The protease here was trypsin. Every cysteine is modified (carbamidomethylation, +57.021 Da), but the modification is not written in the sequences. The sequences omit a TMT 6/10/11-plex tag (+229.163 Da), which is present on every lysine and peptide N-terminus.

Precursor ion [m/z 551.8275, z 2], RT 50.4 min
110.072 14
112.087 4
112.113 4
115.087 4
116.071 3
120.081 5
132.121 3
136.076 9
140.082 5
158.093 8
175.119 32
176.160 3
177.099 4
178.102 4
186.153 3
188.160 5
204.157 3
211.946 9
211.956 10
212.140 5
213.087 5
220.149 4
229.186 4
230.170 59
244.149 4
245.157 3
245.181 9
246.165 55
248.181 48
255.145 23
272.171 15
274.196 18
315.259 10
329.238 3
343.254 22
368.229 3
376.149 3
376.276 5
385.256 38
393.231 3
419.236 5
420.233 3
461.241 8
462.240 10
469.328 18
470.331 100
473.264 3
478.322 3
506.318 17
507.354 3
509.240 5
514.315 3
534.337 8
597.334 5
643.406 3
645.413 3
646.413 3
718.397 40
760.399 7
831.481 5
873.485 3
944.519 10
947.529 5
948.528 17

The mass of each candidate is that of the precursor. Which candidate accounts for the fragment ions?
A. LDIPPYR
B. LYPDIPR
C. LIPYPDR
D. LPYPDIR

Answer: B

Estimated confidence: 99%
Peaks accounted for: 175.119 -> y1, 272.171 -> y2, 385.256 -> y3, 597.334 -> y5, 760.399 -> y6, 343.254 -> b1, 506.318 -> b2, 718.397 -> b4, 831.481 -> b5, 158.093 -> y1-NH3, 255.145 -> y2-NH3, 368.229 -> y3-NH3, 315.259 -> a1, 478.322 -> a2, 376.149 -> int. YPD, 112.087 -> Imm-R-NH3, 136.076 -> Imm-Y, 230.170 -> intact tag